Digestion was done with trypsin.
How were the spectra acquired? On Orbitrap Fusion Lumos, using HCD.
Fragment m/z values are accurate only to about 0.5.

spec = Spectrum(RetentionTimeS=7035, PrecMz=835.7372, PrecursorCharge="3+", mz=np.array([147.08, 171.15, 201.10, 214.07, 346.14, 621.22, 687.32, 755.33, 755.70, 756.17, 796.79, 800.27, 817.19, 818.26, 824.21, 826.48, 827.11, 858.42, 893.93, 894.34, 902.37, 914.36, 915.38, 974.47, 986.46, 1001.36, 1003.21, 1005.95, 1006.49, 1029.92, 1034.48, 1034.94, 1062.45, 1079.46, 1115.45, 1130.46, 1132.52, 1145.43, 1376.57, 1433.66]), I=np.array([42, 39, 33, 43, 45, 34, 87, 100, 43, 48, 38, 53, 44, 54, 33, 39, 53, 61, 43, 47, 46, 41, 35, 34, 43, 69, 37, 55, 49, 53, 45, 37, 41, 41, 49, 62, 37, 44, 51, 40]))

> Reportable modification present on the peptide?
Yes: oxidation on M18.

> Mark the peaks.
214.07: a2, 687.32: y5, 755.33: b7, 796.79: b14++, 800.27: y6, 902.37: b8, 914.36: y7, 1001.36: y8, 1034.48: b18++, 1115.45: b19++, 1130.46: y9, 1132.52: y19++, 1145.43: b10

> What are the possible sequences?
1) KLEDLGVFNETEESNLTM(+15.99)YTR	high, 90%

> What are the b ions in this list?
b7, b8, b10, b14, b18 and b19.